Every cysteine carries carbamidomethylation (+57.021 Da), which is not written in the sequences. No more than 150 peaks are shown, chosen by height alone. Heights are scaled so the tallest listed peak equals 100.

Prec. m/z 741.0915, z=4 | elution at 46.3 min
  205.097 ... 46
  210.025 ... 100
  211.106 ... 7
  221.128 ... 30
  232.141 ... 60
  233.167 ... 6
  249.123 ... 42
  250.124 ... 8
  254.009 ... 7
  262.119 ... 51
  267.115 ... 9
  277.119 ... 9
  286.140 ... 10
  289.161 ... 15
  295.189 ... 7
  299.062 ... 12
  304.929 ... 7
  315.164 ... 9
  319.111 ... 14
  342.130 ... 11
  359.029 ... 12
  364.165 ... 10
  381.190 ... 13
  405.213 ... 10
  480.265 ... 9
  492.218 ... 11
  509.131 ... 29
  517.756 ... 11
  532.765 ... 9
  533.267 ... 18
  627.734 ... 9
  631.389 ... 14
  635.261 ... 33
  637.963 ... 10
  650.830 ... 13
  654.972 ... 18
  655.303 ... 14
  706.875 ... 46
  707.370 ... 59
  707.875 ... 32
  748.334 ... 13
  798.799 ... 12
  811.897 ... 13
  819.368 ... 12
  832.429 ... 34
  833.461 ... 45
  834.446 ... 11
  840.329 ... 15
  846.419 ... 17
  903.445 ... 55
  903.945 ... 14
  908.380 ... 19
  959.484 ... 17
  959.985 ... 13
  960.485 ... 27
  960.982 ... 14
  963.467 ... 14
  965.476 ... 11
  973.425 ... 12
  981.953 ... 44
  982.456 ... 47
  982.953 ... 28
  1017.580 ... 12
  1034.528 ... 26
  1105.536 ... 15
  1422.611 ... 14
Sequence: GFGFVTFENPEDAKDAMAAMNGKSVDGR
Probability: 0.90
Alternatives: none found
Elemental formula: C127H193N35O43S2
Calculated mass: 2960.3433 Da
Share of listed intensity explained: 33%
Observed mass: 2960.337 Da
Fragment assignments:
205.097	b2
221.128	y6+++
232.141	y2
262.119	b3
315.164	int DAK
342.130	int PED
405.213	int GFVT
517.756	y10++
533.267	y5
654.972	y19+++
655.303	y19+++ M+1
832.429	y8
963.467	y9
981.953	y19++
982.456	y19++ M+1
982.953	y19++ M+2
1105.536	y11

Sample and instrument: Taxonomy: Salmo salar. Sample details: material: skin mucus; time: 7 weeks of feeding. The digest was prepared with trypsin. Spectra were acquired by HCD fragmentation; the instrument was Q Exactive.